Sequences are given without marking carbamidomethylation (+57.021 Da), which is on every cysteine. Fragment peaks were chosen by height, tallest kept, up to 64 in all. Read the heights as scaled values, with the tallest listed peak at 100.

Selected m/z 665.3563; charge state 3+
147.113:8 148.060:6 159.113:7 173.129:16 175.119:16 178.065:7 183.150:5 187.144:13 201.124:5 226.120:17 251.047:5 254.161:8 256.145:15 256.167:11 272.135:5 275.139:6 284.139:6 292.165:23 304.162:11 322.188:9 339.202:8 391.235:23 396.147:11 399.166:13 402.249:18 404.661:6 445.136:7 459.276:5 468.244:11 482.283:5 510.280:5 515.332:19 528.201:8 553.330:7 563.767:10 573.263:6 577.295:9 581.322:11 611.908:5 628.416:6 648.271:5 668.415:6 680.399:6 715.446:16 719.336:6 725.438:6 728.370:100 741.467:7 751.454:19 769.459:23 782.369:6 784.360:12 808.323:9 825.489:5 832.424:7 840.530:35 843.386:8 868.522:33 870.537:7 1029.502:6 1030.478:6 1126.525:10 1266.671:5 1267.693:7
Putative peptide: SLTRPLTVPWDPRQQAE
ID confidence: strong
Molecular formula: C88H140N26O27
Monoisotopic mass: 1993.0381 Da
Mass error: +4.5 ppm
Precursor neutral mass: 1993.047 Da
Residues the ladder does not order: S1-L2, T3-L6, P9-W10, P12-A16
Fragment annotation: y1 148.060 | a2 173.129 | b2 201.124 | int(PWD) 399.166 | int(PRQQ) 510.280 | y9++ 563.767 | b6 668.415 | y6 728.370 | b7-H2O 751.454 | b7 769.459 | a8 840.530 | y7 843.386 | b8 868.522 | y9 1126.525 | b11 1266.671

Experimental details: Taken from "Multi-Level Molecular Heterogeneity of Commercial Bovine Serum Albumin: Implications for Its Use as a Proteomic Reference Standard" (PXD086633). The sample under study is from Bos taurus. Conditions of this sample: material: commercial serum albumin preparation; commercial source: Amersham/GE Healthcare; extract: reduced, carbamidomethylated, trypsin digest. Protein cleavage by trypsin. Note that the data were acquired on Q Exactive with HCD fragmentation.